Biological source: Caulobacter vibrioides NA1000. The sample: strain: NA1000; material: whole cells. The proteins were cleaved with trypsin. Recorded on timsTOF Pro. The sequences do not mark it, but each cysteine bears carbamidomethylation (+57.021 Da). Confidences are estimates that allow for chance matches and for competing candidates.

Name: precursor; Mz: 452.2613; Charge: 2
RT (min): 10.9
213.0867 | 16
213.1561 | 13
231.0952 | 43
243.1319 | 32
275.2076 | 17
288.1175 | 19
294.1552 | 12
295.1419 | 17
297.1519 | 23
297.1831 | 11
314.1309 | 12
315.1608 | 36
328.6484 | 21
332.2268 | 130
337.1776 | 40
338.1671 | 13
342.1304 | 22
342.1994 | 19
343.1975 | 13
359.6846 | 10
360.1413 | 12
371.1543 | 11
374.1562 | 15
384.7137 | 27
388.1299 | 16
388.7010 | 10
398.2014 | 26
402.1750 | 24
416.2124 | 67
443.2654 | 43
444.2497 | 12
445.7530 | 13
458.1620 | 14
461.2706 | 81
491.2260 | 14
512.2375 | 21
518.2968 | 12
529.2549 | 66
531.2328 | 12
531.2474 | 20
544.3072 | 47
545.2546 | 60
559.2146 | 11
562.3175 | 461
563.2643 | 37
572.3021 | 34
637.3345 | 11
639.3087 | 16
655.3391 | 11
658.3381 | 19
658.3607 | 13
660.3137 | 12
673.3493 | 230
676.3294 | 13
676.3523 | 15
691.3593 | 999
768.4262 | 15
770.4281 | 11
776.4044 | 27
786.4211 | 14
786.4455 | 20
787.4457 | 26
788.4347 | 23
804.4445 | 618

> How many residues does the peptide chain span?
8 residues.

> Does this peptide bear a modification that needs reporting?
None.

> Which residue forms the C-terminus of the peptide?
Lysine (K).

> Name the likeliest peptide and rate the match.
VLETEGKK
Conf.: secure, 99%

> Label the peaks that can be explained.
y2 275.2076; y3 332.2268; y4 461.2706; y5 562.3175; y6 691.3593; y7 804.4445; b2 213.1561; b3 342.1994; b5 572.3021; y4-H2O 443.2654; y4-NH3 444.2497; y5-H2O 544.3072; y6-H2O 673.3493; y6-H2O^2+ 337.1776; y7-H2O 786.4455; int(ET-H2O) 213.0867; int(ET) 231.0952; int(LE) 243.1319; int(TEG) 288.1175; int(ETE-H2O) 342.1304; int(ETE) 360.1413; int(TEGK) 416.2124

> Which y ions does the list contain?
y2, y3, y4, y5, y6 and y7.